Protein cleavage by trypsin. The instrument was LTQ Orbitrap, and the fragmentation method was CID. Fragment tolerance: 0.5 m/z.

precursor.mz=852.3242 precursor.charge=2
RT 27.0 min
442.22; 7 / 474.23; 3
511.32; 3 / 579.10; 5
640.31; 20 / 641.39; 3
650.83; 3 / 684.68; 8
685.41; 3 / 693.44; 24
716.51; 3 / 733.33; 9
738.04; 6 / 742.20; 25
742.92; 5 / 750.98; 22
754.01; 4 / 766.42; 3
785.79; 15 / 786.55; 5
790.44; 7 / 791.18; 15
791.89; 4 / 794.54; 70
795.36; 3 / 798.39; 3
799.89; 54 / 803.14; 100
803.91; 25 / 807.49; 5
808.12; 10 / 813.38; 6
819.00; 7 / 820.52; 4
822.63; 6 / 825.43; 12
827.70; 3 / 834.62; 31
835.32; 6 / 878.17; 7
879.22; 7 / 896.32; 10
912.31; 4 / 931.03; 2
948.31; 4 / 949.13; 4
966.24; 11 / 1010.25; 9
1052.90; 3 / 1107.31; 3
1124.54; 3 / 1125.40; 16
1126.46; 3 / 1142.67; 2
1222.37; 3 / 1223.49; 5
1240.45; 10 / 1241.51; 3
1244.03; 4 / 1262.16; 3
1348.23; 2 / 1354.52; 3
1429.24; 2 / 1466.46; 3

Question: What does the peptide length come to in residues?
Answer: Its length is 15 residues.

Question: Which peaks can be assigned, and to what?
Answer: b4+ 442.22 | b5-H3PO4+ 511.32 | y5+ 579.10 | b6-H3PO4+ 640.31 | b6-H3PO4+ isotope 641.39 | b13-H3PO4++ 693.44 | b13-H2O++ 733.33 | b13++ 742.20 | b14-H3PO4++ 750.98 | y7-NH3+ 791.18 | b8-H3PO4+ 798.39 | b14++ 799.89 | precursor-H3PO4++ 803.14 | y7+ 808.12 | b7+ 825.43 | b8+ 896.32 | b9-H3PO4+ 912.31 | y9-H2O+ 948.31 | y9+ 966.24 | b9+ 1010.25 | b10-H2O+ 1107.31 | b10+ 1125.40 | b10+ isotope 1126.46 | b11-H2O+ 1222.37 | b11-NH3+ 1223.49 | b11+ 1240.45 | b11+ isotope 1241.51 | b12+ 1354.52 | b13-NH3+ 1466.46

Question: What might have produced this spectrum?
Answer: TRLAS[Phospho]ESANDDNEDS (highly likely, 90%); else T[Phospho]RLASESANDDNEDS (less likely, 5%)
These differ only in where the modification sits.